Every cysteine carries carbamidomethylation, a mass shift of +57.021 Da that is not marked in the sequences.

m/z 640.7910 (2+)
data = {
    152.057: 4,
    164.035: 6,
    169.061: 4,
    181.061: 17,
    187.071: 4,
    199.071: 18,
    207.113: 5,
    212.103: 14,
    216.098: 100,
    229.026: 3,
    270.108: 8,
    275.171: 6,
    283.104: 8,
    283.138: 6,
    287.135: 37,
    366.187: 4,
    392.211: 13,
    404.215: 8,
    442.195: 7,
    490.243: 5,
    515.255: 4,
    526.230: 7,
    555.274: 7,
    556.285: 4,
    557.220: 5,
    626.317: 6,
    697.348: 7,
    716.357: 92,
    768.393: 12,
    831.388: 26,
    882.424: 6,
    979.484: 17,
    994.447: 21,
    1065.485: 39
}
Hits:
#1 SQAYDPSQEGAK, 99%
Mods: none
Molecular formula: C53H81N15O22
Theoretical neutral mass: 1279.5681 Da
Mass error: -0.5 ppm
Protein match: Tryptophan 2,3-dioxygenase (kynA, Q5LKH2)
Protein's organism: Ruegeria pomeroyi
Observed mass: 1279.567 Da
Order not fixed by the main ion series: S1-Q2, P6-Q8, G10-K12
Fragment matches: 216.098 (b2), 716.357 (y7), 1065.485 (y10), 287.135 (b3), 831.388 (y8), 994.447 (y9), 199.071 (b2-NH3), 270.108 (b3-NH3), 404.215 (y4), 442.195 (PSQE internal), 275.171 (y3), 169.061 (EG-H2O internal), 187.071 (EG internal)

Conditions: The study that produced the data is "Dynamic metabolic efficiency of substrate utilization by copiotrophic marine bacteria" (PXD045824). Organisms in this study: Alteromonas macleodii and Ruegeria pomeroyi DSS-3. Protease: trypsin. Recorded on Orbitrap Fusion.